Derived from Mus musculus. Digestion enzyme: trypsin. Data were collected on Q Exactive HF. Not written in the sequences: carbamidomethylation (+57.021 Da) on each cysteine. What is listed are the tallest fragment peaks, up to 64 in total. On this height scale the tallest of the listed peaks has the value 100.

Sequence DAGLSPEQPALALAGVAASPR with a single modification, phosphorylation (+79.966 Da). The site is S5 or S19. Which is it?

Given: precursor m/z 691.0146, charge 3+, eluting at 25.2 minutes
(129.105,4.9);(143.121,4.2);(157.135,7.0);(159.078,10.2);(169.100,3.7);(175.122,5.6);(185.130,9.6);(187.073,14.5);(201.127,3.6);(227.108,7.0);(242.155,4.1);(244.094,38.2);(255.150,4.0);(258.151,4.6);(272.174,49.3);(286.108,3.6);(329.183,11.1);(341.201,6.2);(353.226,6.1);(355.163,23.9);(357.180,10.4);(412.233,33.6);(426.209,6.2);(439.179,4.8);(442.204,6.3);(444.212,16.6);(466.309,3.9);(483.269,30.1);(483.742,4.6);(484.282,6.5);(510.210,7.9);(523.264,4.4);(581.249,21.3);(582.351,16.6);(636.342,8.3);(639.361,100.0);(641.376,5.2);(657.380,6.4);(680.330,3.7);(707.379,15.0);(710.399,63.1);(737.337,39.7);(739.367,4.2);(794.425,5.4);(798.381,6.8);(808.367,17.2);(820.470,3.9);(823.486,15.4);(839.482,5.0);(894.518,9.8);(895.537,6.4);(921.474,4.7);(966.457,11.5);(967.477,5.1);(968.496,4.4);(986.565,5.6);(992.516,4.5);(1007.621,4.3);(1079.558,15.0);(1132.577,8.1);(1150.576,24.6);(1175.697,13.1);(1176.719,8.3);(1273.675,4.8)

The observation of y5 at 581.249, y7 at 737.337 and b12 at 1150.576 is consistent with S19 and inconsistent with S5. The site turns out to be S19: DAGLSPEQPALALAGVAAS(ph)PR.

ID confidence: almost certain
Explained peaks: 157.135 = AL-CO internal, 159.078 = a2, 169.100 = PA internal, 175.122 = y1, 185.130 = AL internal, 187.073 = b2, 244.094 = b3, 255.150 = y2-NH3, 272.174 = y2, 329.183 = a4, 355.163 = PEQ internal, 357.180 = b4, 412.233 = y4-H3PO4, 444.212 = b5, 466.309 = PALAL internal, 483.269 = y5-H3PO4, 510.210 = y4, 581.249 = y5, 636.342 = PEQPAL internal, 639.361 = y7-H3PO4, 710.399 = y8-H3PO4, 737.337 = y7, 823.486 = y9-H3PO4, 894.518 = y10-H3PO4, 966.457 = b10, 1132.577 = b12-H2O, 1150.576 = b12, 1175.697 = y13-H3PO4, 1273.675 = y13